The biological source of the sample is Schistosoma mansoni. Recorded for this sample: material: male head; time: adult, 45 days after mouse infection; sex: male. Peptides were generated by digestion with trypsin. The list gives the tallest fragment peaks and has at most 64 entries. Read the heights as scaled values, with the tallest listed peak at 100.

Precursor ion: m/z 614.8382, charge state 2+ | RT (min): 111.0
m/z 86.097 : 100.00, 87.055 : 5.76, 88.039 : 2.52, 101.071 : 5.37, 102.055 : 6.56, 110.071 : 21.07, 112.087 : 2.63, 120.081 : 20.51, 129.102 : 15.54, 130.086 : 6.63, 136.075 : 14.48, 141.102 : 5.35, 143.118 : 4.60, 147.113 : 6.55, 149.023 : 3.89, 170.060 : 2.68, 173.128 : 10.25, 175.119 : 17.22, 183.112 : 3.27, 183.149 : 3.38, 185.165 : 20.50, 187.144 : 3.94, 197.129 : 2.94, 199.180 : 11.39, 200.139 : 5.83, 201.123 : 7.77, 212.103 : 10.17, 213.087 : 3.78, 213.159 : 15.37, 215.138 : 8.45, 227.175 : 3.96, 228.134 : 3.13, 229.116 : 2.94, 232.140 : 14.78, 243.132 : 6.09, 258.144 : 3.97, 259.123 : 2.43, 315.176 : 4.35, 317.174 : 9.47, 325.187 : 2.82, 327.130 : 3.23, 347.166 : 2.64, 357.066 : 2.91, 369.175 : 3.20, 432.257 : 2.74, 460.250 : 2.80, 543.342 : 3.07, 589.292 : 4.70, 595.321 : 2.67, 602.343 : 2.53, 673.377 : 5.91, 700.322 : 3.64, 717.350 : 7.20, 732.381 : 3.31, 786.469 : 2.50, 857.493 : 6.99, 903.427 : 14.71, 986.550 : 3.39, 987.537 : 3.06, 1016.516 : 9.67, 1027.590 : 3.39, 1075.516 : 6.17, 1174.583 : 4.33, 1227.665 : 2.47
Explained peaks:
86.097  Imm-L/I
101.071  Imm-Q
102.055  Imm-E
112.087  Imm-R-NH3
175.119  y1
215.138  a2
243.132  b2
602.343  y4
673.377  y5
786.469  y6
857.493  y7
986.550  y8
Top candidate: IEEALALWQR [99%]
Modifications: none
Molecular formula: C56H89N15O16
Mass error: +0.5 ppm
Backbone bonds with an ion: 6 of 9
Protein match: Putative splicing factor 3a (A0A3Q0KBM9)
Position in protein: 469-478
Taxon: Schistosoma mansoni